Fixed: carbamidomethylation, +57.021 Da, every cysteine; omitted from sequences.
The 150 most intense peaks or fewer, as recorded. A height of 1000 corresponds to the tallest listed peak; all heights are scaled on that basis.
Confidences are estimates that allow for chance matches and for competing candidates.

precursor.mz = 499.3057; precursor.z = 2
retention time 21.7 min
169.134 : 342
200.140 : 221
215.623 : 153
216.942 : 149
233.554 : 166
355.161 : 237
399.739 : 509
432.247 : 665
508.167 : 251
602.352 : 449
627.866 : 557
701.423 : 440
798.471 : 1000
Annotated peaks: y(4) at 432.247, y(6) +GL at 602.352, y(7) +V at 701.423, y(8) +P at 798.471, y(8)(2+) at 399.739, b(2) +AK at 200.140
Call: AKPVGLPTSK
Confidence: high, 90%
PTMs: none
Mass error: +0.1 ppm
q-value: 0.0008
Measured neutral mass: 996.597 Da
Order not shown by the fragments: A1-K2, G5-L6, P7-K10

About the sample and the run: Sample organism: Arabidopsis thaliana. Enzyme used for proteolysis: trypsin.